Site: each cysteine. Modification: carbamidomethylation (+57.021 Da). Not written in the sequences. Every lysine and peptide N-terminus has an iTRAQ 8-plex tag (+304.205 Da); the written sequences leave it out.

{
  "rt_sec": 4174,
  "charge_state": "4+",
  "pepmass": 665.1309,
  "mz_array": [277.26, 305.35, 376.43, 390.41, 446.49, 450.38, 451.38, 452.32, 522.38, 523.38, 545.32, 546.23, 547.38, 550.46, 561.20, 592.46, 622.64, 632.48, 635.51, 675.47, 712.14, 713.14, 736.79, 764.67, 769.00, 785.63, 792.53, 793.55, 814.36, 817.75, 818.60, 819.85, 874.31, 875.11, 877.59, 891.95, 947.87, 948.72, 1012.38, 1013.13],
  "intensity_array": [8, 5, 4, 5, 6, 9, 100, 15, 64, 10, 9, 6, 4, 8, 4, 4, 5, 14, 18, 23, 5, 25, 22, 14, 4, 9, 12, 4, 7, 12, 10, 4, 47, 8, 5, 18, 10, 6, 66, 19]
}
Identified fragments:
* 451.38 = y1
* 452.32 = y1 isotope
* 522.38 = y2
* 523.38 = y2 isotope
* 592.46 = b3
* 635.51 = y3
* 712.14 = y9^2+
* 764.67 = y4
* 792.53 = b5
* 793.55 = b5 isotope
* 817.75 = b12^2+
* 874.31 = b13^2+
* 947.87 = b14^2+
* 1012.38 = b15^2+
Peptide call: SSIAEVQSEIERIFELAK (99%)
Calculated monoisotopic mass: 2656.4897 Da
Bond coverage: 9 of 17
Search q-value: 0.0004
Neutral mass: 2656.494 Da
Order taken from the database: S1-I3, A4-E5, V6-E9, I10-R12

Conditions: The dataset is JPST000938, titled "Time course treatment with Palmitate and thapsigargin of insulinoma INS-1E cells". Organism of origin: Rattus rattus. Sample details: material: INS-1E insulinoma cells; strain: INS-1E. Digestion was done with trypsin. Instrument: LTQ Orbitrap Velos, CID. MS2 resolution: low (0.5 m/z tolerance).